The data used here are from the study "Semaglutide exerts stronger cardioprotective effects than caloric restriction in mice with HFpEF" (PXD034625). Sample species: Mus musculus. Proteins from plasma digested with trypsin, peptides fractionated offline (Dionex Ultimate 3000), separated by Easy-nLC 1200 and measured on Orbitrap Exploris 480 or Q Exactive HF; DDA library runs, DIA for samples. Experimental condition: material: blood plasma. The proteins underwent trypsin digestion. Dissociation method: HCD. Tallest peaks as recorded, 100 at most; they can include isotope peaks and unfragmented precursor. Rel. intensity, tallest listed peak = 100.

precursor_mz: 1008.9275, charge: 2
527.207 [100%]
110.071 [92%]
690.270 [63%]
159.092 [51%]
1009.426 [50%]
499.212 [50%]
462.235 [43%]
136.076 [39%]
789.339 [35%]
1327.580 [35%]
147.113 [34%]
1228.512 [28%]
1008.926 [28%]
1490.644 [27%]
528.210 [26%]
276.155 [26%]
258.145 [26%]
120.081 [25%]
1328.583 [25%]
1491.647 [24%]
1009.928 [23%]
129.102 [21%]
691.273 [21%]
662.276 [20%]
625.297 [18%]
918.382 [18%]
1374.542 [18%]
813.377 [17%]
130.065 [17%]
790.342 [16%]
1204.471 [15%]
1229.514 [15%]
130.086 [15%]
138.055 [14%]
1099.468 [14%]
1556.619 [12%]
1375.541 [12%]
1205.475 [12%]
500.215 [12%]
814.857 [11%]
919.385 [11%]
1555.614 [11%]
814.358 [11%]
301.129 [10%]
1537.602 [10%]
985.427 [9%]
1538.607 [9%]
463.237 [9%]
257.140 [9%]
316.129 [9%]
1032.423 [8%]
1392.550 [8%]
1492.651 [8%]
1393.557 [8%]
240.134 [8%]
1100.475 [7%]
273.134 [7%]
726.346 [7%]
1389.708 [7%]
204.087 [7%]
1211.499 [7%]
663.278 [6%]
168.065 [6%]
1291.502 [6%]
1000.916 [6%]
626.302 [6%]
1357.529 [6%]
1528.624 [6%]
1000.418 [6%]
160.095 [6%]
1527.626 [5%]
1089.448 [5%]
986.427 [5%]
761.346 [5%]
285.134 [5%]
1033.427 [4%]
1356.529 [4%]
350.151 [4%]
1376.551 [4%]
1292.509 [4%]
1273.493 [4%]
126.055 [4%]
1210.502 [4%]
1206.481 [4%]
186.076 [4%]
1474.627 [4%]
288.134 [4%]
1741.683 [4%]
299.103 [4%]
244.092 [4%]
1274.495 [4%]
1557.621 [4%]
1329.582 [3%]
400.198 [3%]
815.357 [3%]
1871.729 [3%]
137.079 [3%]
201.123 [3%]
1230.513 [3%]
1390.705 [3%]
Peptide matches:
#1 C[Pyro-carbamidomethyl]VFHYVENGDSTYWEK, 70%
#2 other, 30%
Ion assignments: 110.07: imm H, 120.08: imm F, 129.10: y1-H2O, 130.09: y1-NH3, 136.08: imm Y, 137.08: imm Y isotope, 147.11: y1, 159.09: imm W, 160.10: imm W isotope, 244.09: internal EN, 257.14: internal FH-CO, 258.15: y2-H2O, 273.13: internal HY-CO, 276.16: y2, 285.13: internal FH, 288.13: internal WE-CO, 301.13: internal HY, 316.13: internal WE, 350.15: internal YW, 400.20: internal HYV, 462.24: y3, 463.24: y3 isotope, 499.21: a4, 500.22: a4 isotope, 527.21: b4, 528.21: b4 isotope, 625.30: y4, 626.30: y4 isotope, 662.28: a5, 663.28: a5 isotope, 690.27: b5, 691.27: b5 isotope, 726.35: y5, 761.35: a6, 789.34: b6, 790.34: b6 isotope, 813.38: y6, 814.36: y13^2+, 814.86: y13^2+ isotope, 815.36: y13^2+ 2nd isotope, 918.38: b7, 919.39: b7 isotope, 985.43: y8, 986.43: y8 isotope, 1000.42: p-NH3^2+, 1000.92: p-NH3^2+ isotope, 1008.93: p^2+, 1009.43: p^2+ isotope, 1009.93: p^2+ 2nd isotope, 1032.42: b8, 1033.43: b8 isotope, 1089.45: b9, 1099.47: y9, 1100.48: y9 isotope, 1204.47: b10, 1205.48: b10 isotope, 1206.48: b10 2nd isotope, 1210.50: y10-H2O, 1228.51: y10, 1229.51: y10 isotope, 1230.51: y10 2nd isotope, 1273.49: b11-H2O, 1274.50: b11-H2O isotope, 1291.50: b11, 1292.51: b11 isotope, 1327.58: y11, 1328.58: y11 isotope, 1329.58: y11 2nd isotope, 1374.54: b12-H2O, 1375.54: b12-H2O isotope, 1376.55: b12-H2O 2nd isotope, 1392.55: b12, 1393.56: b12 isotope, 1490.64: y12, 1491.65: y12 isotope, 1492.65: y12 2nd isotope, 1527.63: a13, 1528.62: a13 isotope, 1537.60: b13-H2O, 1538.61: b13-H2O isotope, 1555.61: b13, 1556.62: b13 isotope, 1557.62: b13 2nd isotope, 1741.68: b14